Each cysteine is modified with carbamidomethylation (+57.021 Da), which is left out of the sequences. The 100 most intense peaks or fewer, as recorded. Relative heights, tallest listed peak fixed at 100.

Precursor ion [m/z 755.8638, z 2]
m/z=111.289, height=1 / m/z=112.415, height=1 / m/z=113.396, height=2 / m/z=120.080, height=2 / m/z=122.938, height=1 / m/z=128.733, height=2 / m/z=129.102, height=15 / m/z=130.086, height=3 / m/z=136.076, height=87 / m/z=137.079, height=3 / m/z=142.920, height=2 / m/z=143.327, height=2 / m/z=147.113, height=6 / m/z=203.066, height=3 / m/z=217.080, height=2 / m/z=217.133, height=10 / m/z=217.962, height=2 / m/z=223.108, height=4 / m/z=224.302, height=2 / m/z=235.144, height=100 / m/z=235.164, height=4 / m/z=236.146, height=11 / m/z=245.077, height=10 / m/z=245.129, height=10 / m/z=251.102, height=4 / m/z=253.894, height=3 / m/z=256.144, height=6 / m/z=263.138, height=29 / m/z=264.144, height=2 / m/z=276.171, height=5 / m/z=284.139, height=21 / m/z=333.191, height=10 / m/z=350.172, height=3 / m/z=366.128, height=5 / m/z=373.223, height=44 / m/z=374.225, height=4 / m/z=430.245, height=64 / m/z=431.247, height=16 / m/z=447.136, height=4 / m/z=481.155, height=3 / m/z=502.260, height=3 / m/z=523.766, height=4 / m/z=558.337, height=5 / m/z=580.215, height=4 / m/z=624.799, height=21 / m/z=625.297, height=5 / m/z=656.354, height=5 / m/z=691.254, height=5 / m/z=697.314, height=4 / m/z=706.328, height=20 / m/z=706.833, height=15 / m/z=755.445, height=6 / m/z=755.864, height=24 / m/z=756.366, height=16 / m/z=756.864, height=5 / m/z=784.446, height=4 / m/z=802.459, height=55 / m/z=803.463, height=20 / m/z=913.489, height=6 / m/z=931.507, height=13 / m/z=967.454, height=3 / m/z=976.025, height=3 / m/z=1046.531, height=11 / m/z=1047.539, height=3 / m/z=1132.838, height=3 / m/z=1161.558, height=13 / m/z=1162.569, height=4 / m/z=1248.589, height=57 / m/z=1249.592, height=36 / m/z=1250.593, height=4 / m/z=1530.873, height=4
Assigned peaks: 147.113 = y1 +K, 333.191 = y2 +W, 430.245 = y3 +P, 558.337 = y4 +K, 802.459 = y6 +PF, 931.507 = y7 +E, 1046.531 = y8 +D, 523.766 = y8 2+, 1161.558 = y9 +D, 1248.589 = y10 +S, 624.799 = y10 2+, 706.328 = y11 2+ +Y, 263.138 = b2 +VY, 350.172 = b3 +S, 580.215 = b5 +DD, 129.102 = y1-H2O, 130.086 = y1-NH3, 913.489 = y7-H2O, 697.314 = y11-H2O 2+, 245.129 = b2-H2O, 691.254 = b6-H2O, 235.144 = a2, 755.864 = precursor 2+, 203.066 = int SD, 217.080 = int DE-CO, 223.108 = int YS-CO, 245.077 = int DE, 251.102 = int YS, 256.144 = int PW-CO, 276.171 = int FK, 284.139 = int PW, 366.128 = int YSD, 373.223 = int PFK, 447.136 = int SDDE, 481.155 = int YSDD, 656.354 = int PFKPW, 120.080 = Imm-F, 136.076 = Imm-Y, 137.079 = Imm-Y M+1, 236.146 = a2 M+1, 264.144 = b2 M+1, 374.225 = int PFK M+1, 431.247 = y3 M+1, 625.297 = y10 2+ M+1, 706.833 = y11 2+ M+1, 756.366 = precursor 2+ M+1, 756.864 = precursor 2+ M+2, 803.463 = y6 M+1, 1047.539 = y8 M+1, 1162.569 = y9 M+1, 1249.592 = y10 M+1, 1250.593 = y10 M+2
Call: VYSDDEPFKPWK [99%]
Chemical formula: C72H99N15O21
Calculated mass: 1509.7140 Da
Matched intensity: 93%
Bond coverage: 10 of 11
Protein match: DNA dC->dU-editing enzyme APOBEC-3D (APOBEC3D, Q96AK3)
Position in protein: 357-368
Observed mass: 1509.713 Da
Residues whose order the peaks leave open: P7-F8

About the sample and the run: The sample analysed here came from Homo sapiens. The method of fragmentation was HCD.